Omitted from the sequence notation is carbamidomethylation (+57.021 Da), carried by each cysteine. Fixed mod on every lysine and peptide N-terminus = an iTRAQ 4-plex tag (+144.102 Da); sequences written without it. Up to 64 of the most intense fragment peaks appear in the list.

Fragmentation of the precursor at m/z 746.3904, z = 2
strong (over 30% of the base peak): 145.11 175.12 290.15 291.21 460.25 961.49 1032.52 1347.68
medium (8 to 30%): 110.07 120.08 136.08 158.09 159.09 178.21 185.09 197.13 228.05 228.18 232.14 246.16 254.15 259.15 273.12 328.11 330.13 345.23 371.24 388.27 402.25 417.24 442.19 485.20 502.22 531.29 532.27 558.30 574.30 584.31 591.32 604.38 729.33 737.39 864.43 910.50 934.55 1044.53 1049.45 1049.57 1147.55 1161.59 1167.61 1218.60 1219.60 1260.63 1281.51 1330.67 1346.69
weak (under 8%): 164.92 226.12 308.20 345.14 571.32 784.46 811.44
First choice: SLDAPSWPGVYR 99%
Formula: C66[13C]3H102N17[15N]O19
Monoisotopic mass: 1490.7640 Da
Error: +1.5 ppm
From protein: Nucleoporin NUP188 (Nup188, Q6ZQH8)
Location: 1387-1398
Peak annotations: {"175.12": "y1", "591.32": "y5", "864.43": "y7", "961.49": "y8", "1032.52": "y9", "1147.55": "y10", "1260.63": "y11", "232.14": "b1", "345.23": "b2", "460.25": "b3", "531.29": "b4", "158.09": "y1-NH3", "574.30": "y5-NH3", "737.39": "prec-H2O++", "254.15": "int. PGV", "136.08": "imm. Y", "159.09": "imm. W", "145.11": "whole tag"}

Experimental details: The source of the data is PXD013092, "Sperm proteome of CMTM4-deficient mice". The sample is from Mus musculus. Conditions of this sample: material: sperm; itraq mix: Cmtm4 knockout and wild type. Enzymatic digestion was performed using trypsin. Note that the instrument was Q Exactive.